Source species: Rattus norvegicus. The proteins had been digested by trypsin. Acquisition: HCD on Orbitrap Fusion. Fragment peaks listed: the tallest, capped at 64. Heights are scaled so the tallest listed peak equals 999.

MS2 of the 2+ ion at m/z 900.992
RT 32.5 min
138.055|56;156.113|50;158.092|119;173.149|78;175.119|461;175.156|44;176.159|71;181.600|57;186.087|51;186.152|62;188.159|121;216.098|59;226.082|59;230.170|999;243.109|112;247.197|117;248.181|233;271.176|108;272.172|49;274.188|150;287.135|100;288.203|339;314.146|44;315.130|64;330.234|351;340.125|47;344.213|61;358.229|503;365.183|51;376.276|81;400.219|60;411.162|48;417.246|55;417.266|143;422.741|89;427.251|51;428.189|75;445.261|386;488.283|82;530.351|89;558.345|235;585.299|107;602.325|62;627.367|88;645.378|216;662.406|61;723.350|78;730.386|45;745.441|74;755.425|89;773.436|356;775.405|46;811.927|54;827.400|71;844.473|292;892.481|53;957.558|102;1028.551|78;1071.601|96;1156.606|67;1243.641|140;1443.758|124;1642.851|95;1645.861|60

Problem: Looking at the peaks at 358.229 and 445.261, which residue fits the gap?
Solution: A difference of 87.032 is observed; it matches serine (S), residue mass 87.032.

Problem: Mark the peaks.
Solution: {"y1-NH3": 158.092, "y1": 175.119, "internal NA": 186.087, "internal SQ": 216.098, "intact tag": 230.170, "internal NQ": 243.109, "y2-NH3": 271.176, "internal SQA": 287.135, "y2": 288.203, "internal QNA": 314.146, "internal NAE": 315.130, "a1": 330.234, "b1": 358.229, "y3-NH3": 400.219, "y3": 417.246, "a2": 417.266, "b2-H2O": 427.251, "internal NQNA": 428.189, "b2": 445.261, "y4": 488.283, "a3": 530.351, "b3": 558.345, "y5-NH3": 585.299, "y5": 602.325, "b4-H2O": 627.367, "b4": 645.378, "y6": 730.386, "a5": 745.441, "b5-H2O": 755.425, "b5": 773.436, "y7-NH3": 827.400, "b6": 844.473, "p-NH3^2": 892.481, "b7": 957.558, "y9": 1028.551, "b8": 1071.601, "y10": 1156.606, "y11": 1243.641, "y13": 1443.758}

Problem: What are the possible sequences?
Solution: [TMT6plex]-QSLSQALNQNAELR, probability 0.99

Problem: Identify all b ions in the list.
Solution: b1, b2, b3, b4, b5, b6, b7 and b8.